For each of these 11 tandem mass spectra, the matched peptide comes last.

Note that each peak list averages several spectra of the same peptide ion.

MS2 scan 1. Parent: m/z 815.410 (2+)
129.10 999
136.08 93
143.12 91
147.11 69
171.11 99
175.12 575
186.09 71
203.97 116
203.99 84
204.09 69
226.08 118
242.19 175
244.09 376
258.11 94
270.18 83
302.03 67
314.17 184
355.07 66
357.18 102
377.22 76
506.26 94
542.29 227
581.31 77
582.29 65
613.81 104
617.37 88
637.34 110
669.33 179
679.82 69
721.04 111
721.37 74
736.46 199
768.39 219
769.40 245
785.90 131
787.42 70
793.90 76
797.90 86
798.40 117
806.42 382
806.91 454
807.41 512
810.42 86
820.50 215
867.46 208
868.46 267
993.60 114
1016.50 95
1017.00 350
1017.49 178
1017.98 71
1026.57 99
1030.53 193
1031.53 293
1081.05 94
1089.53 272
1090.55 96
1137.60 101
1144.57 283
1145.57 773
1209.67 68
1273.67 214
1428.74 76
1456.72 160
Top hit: ENLKN(+0.98)YVVYETTR
Assignment confidence: almost certain, 99%
Taxon: Escherichia coli
Fragment assignments:
136.08: imm(Y)
175.12: y1
226.08: b2-H2O
244.09: b2
357.18: b3
377.22: y3
506.26: y4
582.29: b5-H2O
637.34: y10²⁺
669.33: y5
768.39: y6
806.42: precursor-H2O²⁺
806.91: precursor-NH3²⁺
807.41: precursor-NH3²⁺+i
867.46: y7
1030.53: y8
1145.57: y9
1273.67: y10

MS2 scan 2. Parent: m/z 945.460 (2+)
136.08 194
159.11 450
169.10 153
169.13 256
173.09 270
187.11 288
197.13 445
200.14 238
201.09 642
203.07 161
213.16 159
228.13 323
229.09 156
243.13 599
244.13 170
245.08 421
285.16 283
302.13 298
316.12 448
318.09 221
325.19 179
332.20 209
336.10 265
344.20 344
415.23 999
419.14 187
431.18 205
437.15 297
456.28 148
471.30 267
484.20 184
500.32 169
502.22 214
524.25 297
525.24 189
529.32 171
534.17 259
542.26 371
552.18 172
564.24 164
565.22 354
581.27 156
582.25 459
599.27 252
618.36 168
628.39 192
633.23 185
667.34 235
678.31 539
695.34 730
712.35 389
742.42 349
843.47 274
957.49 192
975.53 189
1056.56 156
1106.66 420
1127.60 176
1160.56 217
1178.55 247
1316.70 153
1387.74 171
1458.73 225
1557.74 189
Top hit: EANNLGIPVFAIVDTN(+0.98)SD
Assignment confidence: highly likely, 90%
Taxon: Escherichia coli
Fragment assignments:
173.09: a2
201.09: b2
203.07: y2-H2O
285.16: NLG internal
318.09: y3-H2O
332.20: FAI internal
336.10: y3
344.20: PVF internal
415.23: PVFA internal
419.14: y4-H2O
431.18: VDTN(+0.98) internal
437.15: y4
524.25: b5-H2O
534.17: y5-H2O
542.26: b5
552.18: y5
581.27: b6-H2O
582.25: b6-NH3
599.27: b6
633.23: y6-H2O
695.34: b7-NH3
1178.55: y11

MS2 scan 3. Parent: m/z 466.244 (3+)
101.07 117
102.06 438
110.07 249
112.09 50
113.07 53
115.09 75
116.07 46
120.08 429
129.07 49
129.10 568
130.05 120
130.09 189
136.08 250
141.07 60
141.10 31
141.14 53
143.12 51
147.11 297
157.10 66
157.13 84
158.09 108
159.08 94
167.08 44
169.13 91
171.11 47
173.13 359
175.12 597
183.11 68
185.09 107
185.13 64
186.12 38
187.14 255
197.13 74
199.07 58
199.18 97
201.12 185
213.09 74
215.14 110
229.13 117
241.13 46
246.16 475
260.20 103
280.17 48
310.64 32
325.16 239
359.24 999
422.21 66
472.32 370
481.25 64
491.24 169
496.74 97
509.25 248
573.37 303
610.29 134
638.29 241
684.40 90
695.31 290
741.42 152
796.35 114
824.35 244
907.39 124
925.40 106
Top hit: E(-18.01)GRPSEGETLIAR
Assignment confidence: almost certain, 99%
Taxon: Escherichia coli
Fragment assignments:
102.06: imm(E)
112.09: imm(R-NH3)
141.07: a2
157.10: PS-CO internal
157.13: IA-CO internal
158.09: y1-NH3
167.08: PS-H2O internal
175.12: y1
185.09: PS internal
185.13: IA internal
187.14: TL-CO internal
197.13: TL-H2O internal
215.14: TL internal
229.13: y2-NH3
246.16: y2
310.64: b6-H2O²⁺
325.16: b3
359.24: y3
422.21: b4
472.32: y4
481.25: a5
491.24: b5-H2O
509.25: b5
573.37: y5
610.29: a6
638.29: b6
684.40: y6-H2O
695.31: b7
741.42: y7-H2O
796.35: a8
824.35: b8
907.39: b9-H2O
925.40: b9

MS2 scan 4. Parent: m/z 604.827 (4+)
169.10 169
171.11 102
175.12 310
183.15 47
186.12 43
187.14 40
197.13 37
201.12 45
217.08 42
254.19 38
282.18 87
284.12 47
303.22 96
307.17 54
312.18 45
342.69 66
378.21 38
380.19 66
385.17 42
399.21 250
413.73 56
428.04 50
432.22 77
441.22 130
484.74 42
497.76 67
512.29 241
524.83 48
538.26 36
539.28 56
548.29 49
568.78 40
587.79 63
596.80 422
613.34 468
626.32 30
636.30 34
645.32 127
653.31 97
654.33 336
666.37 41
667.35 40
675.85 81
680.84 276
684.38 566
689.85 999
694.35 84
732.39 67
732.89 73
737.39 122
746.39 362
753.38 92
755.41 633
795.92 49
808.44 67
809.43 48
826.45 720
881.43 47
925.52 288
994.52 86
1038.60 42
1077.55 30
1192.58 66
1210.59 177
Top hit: ELHHHVQITDPAIVAAATLSHR
Assignment confidence: almost certain, 99%
Taxon: Escherichia coli
Fragment assignments:
169.10: PA internal
171.11: VA internal
175.12: y1
201.12: LS internal
217.08: TD internal
282.18: PAI internal
284.12: DPA internal
307.17: y5²⁺
312.18: y2
342.69: y6²⁺
378.21: y7²⁺
380.19: b3
385.17: TDPA internal
399.21: y3
413.73: y8²⁺
432.22: b7-H2O²⁺
441.22: b7²⁺
497.76: b8²⁺
512.29: y4
539.28: b9-H2O²⁺
548.29: b9²⁺
596.80: b10-H2O²⁺
613.34: y5
636.30: b5-H2O
645.32: b11-H2O²⁺
666.37: y6-H2O
667.35: y6-NH3
680.84: b12-H2O²⁺
684.38: y6
689.85: b12²⁺
746.39: b13²⁺
753.38: b6
755.41: y7
795.92: b14²⁺
808.44: y8-H2O
809.43: y8-NH3
826.45: y8
881.43: b7
925.52: y9
994.52: b8
1038.60: y10
1077.55: b9-H2O
1192.58: b10-H2O
1210.59: b10

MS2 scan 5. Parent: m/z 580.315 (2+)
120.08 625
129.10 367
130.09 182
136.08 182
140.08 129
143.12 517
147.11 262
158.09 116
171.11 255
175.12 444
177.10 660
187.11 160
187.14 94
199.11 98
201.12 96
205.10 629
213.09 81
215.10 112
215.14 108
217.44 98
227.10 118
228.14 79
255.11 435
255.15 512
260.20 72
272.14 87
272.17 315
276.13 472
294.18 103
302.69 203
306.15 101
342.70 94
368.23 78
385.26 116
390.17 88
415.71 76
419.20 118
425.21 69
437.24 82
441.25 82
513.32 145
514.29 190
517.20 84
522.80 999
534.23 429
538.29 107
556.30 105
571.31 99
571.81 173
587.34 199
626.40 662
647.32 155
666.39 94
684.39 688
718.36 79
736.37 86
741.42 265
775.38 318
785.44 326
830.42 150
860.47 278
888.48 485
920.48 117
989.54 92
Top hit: DRFDLQLPR
Assignment confidence: almost certain, 99%
Taxon: Escherichia coli
Fragment assignments:
120.08: imm(F)
158.09: y1-NH3
175.12: y1
255.11: b2-NH3
255.15: y2-NH3
272.14: b2
272.17: y2
368.23: y3-NH3
385.26: y3
419.20: b3
513.32: y4
514.29: y8-NH3²⁺
517.20: b4-NH3
522.80: y8²⁺
534.23: b4
571.31: precursor-H2O²⁺
571.81: precursor-NH3²⁺
626.40: y5
647.32: b5
741.42: y6
775.38: b6

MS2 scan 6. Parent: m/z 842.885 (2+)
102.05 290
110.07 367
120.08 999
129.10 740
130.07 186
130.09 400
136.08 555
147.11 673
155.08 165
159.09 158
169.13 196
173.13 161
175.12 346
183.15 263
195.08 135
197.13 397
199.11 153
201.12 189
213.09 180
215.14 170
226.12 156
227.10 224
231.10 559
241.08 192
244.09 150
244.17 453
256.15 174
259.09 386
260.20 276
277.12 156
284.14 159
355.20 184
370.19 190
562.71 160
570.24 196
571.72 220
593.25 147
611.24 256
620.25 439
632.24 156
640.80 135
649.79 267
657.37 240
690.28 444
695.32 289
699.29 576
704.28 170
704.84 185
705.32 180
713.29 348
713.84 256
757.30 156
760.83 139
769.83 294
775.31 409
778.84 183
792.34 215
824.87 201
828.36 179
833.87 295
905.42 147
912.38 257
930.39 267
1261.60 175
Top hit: EEFGGELIDGGPWLK plus a potassium ion in place of a proton (+37.956 Da), site not determined
Assignment confidence: highly likely, 90%
Taxon: Escherichia coli
Fragment assignments:
102.05: a1
120.08: imm(F)
129.10: y1-H2O
130.09: y1-NH3
147.11: y1
159.09: imm(W)
231.10: a2
241.08: b2-H2O
244.09: GGE internal
259.09: b2
260.20: y2
657.37: y6
704.84: y13-H2O²⁺
705.32: y13-NH3²⁺
713.84: y13²⁺
833.87: precursor-H2O²⁺
905.42: y8-H2O
1261.60: y12-H2O

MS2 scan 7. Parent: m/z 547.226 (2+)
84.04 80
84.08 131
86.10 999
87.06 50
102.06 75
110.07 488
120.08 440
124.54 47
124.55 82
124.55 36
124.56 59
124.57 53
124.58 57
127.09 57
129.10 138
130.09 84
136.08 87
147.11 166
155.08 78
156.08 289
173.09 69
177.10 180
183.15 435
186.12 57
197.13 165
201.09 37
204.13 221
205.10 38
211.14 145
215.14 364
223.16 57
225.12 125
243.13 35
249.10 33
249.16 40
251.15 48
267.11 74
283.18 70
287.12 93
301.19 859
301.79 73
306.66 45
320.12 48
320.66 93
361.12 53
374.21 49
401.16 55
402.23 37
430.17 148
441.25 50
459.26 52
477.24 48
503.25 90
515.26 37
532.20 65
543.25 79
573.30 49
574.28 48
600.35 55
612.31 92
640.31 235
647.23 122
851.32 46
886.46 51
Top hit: ELGFDMNMH
Assignment confidence: almost certain, 99%
Taxon: Escherichia coli
Fragment assignments:
84.04: imm(E-H2O)
86.10: imm(L/I)
87.06: imm(N)
102.06: a1
110.07: imm(H)
120.08: imm(F)
156.08: y1
215.14: a2
225.12: b2-H2O
243.13: b2
287.12: y2
320.12: GFD internal
361.12: DMN internal
401.16: y3
532.20: y4
647.23: y5
851.32: y7

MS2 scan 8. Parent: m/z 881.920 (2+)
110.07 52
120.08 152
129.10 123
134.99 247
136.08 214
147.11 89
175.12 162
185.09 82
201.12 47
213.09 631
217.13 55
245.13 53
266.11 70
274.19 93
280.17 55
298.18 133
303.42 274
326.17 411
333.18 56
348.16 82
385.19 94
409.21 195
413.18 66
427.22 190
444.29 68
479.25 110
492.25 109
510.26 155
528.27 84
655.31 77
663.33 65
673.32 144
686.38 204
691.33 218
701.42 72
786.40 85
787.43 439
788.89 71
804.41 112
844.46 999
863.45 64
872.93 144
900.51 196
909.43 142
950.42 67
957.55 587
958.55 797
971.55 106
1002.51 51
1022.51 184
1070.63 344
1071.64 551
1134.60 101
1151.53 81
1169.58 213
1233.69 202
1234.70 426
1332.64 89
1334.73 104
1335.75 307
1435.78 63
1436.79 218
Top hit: EGPFYFLFADKDGEK
Assignment confidence: almost certain, 99%
Fragment assignments:
120.08: imm(F)
129.10: y1-H2O
136.08: imm(Y)
147.11: y1
266.11: b3-H2O
333.18: y3
413.18: b4-H2O
673.32: y6-H2O
691.33: y6
788.89: y13²⁺
909.43: y8
1022.51: y9
1169.58: y10
1332.64: y11

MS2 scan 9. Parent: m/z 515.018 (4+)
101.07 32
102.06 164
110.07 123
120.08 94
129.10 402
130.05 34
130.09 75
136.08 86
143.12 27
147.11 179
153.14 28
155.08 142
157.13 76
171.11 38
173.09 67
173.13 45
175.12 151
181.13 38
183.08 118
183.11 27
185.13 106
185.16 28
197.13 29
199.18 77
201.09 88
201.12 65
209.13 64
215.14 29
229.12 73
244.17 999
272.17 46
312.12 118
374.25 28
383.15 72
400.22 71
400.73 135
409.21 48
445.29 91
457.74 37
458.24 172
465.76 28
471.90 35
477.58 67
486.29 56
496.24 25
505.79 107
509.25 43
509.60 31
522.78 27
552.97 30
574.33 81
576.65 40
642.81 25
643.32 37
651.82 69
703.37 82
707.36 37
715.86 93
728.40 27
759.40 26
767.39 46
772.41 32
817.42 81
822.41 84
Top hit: EAEALIKEENLNEEAAKR
Assignment confidence: almost certain, 99%
Fragment assignments:
102.06: a1
173.09: a2
175.12: y1
183.08: b2-H2O
201.09: b2
312.12: b3-H2O
374.25: y3
383.15: b4-H2O
400.22: EAAK internal
409.21: y7²⁺
445.29: y4
465.76: y8²⁺
477.58: y12³⁺
496.24: b5-H2O
522.78: y9²⁺
552.97: y14³⁺
574.33: y5
576.65: y15³⁺
642.81: y11-H2O²⁺
643.32: y11-H2O²⁺+i
651.82: y11²⁺
703.37: y6
707.36: y12-NH3²⁺
715.86: y12²⁺
772.41: y13²⁺
817.42: y7

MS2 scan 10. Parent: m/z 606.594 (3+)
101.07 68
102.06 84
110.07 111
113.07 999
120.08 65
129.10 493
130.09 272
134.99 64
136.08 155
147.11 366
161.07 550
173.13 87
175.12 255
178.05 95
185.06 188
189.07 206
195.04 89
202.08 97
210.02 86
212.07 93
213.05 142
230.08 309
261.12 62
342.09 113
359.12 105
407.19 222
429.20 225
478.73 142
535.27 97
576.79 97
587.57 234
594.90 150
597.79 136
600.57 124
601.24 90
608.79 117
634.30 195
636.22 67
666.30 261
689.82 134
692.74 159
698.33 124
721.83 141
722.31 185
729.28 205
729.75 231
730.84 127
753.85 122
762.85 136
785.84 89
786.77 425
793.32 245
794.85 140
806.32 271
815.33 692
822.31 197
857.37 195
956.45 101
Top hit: DNEQDM(+15.99)IVKEM(+15.99)YDR
Assignment confidence: almost certain, 99%
Taxon: Escherichia coli
Fragment assignments:
101.07: imm(Q)
102.06: imm(E)
136.08: imm(Y)
175.12: y1
202.08: a2
212.07: b2-H2O
213.05: b2-NH3
230.08: b2
342.09: b3-NH3
359.12: b3
429.20: y6²⁺
478.73: y7²⁺
535.27: y8²⁺
576.79: y9-CH4SO²⁺
601.24: b10-NH3²⁺
608.79: y9²⁺
634.30: y10-CH4SO²⁺
666.30: y10²⁺
721.83: y11-NH3²⁺
729.28: y5
762.85: y12-CH4SO²⁺
785.84: y12-H2O²⁺
794.85: y12²⁺
857.37: y6
956.45: y7

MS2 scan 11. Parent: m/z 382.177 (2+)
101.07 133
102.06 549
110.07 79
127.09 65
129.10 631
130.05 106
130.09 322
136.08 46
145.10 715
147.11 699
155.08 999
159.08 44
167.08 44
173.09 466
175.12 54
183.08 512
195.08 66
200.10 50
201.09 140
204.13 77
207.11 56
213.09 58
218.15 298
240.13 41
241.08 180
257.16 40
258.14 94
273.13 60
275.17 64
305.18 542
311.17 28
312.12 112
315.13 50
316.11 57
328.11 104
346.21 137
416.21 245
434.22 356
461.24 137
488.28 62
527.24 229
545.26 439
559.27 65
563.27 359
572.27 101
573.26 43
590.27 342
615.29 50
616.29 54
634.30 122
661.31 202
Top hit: EAEESAK
Assignment confidence: almost certain, 99%
Taxon: Escherichia coli
Fragment assignments:
102.06: a1
129.10: y1-H2O
130.09: y1-NH3
147.11: y1
159.08: SA internal
173.09: a2
183.08: b2-H2O
201.09: b2
218.15: y2
273.13: y5-H2O²⁺
305.18: y3
312.12: b3-H2O
416.21: y4-H2O
434.22: y4
545.26: y5-H2O
563.27: y5
616.29: y6-H2O
634.30: y6

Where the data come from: The material is from Escherichia coli. Tandem mass spectra were obtained by HCD.